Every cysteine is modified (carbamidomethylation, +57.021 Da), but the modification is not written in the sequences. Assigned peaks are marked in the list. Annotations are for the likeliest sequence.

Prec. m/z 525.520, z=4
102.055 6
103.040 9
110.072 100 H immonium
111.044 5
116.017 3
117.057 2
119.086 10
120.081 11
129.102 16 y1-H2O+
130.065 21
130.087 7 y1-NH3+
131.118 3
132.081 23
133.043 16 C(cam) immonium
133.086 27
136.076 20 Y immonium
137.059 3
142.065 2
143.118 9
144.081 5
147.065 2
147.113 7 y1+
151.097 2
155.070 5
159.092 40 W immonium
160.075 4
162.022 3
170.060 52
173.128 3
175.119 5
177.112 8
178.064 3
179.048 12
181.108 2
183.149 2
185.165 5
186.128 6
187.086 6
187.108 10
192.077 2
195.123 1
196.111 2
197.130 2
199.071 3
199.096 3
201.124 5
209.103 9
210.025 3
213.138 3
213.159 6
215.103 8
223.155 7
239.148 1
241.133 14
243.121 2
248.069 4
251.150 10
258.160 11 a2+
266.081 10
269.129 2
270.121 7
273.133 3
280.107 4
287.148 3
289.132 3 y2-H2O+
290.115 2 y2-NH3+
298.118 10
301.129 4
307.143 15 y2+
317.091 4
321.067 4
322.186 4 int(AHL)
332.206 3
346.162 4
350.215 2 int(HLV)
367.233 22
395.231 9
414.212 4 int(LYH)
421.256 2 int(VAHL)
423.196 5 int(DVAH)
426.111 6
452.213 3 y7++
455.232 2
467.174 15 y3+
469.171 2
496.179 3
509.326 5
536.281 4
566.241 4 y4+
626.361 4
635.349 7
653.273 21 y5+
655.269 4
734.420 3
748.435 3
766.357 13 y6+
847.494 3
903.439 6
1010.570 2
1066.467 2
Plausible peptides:
- WVDVAHLVLYHLSVCCK	very high
PTMs: only the fixed ones
Theoretical neutral mass: 2098.0492 Da
Share of listed intensity explained: 38%
Protein: PHD finger protein 1 (PHF1, O43189)
Precursor neutral mass: 2098.051 Da
Residues the ladder does not order: W1-Y10

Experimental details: The biological source of the sample is Homo sapiens. Digestion was done with trypsin. Ion dissociation was performed by HCD.